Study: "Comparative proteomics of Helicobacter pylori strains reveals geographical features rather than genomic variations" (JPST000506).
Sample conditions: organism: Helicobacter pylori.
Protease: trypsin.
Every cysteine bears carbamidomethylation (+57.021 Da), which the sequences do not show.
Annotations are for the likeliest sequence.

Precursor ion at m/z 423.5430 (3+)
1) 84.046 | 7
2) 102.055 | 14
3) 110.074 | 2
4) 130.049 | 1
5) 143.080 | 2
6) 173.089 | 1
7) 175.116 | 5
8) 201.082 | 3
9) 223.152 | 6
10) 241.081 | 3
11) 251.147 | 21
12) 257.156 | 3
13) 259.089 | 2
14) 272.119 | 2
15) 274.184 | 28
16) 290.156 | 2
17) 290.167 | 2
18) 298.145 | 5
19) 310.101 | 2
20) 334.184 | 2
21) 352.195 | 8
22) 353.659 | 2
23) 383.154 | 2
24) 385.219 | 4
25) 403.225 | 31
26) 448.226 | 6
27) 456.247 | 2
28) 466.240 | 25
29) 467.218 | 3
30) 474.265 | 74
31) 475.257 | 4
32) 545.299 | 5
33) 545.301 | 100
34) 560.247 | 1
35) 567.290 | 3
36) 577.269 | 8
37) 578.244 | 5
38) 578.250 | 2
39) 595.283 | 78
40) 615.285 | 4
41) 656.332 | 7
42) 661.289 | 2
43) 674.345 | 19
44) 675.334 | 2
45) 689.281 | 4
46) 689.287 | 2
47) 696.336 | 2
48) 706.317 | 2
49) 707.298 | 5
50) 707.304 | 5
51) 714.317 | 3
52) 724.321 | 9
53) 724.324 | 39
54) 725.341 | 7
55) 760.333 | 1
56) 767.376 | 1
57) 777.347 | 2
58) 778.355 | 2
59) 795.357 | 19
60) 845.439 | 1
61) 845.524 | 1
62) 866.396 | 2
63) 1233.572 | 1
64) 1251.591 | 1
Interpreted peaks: [(175.116, "y1"), (274.184, "y2"), (403.225, "y3"), (474.265, "y4"), (545.301, "y5"), (674.345, "y6"), (251.147, "b2"), (352.195, "b3"), (466.240, "b4"), (595.283, "b5"), (298.145, "b5^2"), (724.324, "b6"), (795.357, "b7"), (866.396, "b8"), (257.156, "y2-NH3"), (385.219, "y3-H2O"), (456.247, "y4-H2O"), (656.332, "y6-H2O"), (334.184, "b3-H2O"), (448.226, "b4-H2O"), (577.269, "b5-H2O"), (578.250, "b5-NH3"), (706.317, "b6-H2O"), (707.298, "b6-NH3"), (353.659, "b6-H2O^2"), (777.347, "b7-H2O"), (223.152, "a2"), (143.080, "internal AA"), (241.081, "internal EE-H2O"), (259.089, "internal EE"), (102.055, "immonium E"), (110.074, "immonium H")]
Interpretation: HLTNEEAAEVR, 0.99
Modifications: none
Chemical formula: C52H85N17O20
Precursor mass error: -6.7 ppm
Intensity explained: 85%
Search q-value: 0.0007
Species: Helicobacter pylori
Residues whose order the peaks leave open: H1-L2